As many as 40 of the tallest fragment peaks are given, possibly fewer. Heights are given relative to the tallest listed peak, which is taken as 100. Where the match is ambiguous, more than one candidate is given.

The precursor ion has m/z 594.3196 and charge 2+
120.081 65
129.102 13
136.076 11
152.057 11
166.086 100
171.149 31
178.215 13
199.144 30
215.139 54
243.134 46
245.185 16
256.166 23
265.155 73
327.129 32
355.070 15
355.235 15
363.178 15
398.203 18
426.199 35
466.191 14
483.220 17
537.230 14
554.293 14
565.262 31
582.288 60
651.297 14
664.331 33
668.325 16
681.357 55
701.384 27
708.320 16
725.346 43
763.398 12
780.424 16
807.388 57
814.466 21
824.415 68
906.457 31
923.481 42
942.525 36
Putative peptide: LEPDNVGVVVF
Certainty: 0.99
Could also be: n/a
PTMs: none
Calculated mass: 1186.6234 Da
Precursor error: +1.1 ppm
From protein: ATP synthase F(1) complex subunit alpha, mitochondrial (ATP5F1A, P25705)
Location: 109-119
Protein's organism: Homo sapiens
Labelled peaks:
166.086: y1
265.155: y2
824.415: b8
120.081: imm(F)
582.288: internal-PDNVGV
807.388: b8-NH3
215.139: a2
243.134: b2
725.346: b7
923.481: b9
426.199: internal-PDNV
327.129: internal-PDN
906.457: b9-NH3
171.149: internal-VV-CO
199.144: internal-VV
256.166: internal-VGV
483.220: internal-PDNVG
668.325: b6
708.320: b7-NH3
355.235: internal-VGVV
651.297: b6-NH3

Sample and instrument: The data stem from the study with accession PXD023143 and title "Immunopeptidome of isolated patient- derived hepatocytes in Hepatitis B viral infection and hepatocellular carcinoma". The sample is from Homo sapiens. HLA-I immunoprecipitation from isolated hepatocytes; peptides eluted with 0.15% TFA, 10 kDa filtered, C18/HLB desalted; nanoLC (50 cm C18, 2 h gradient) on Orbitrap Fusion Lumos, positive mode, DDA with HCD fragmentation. Undigested sample; no protease applied. Data were collected with HCD fragmentation on Orbitrap Fusion Lumos.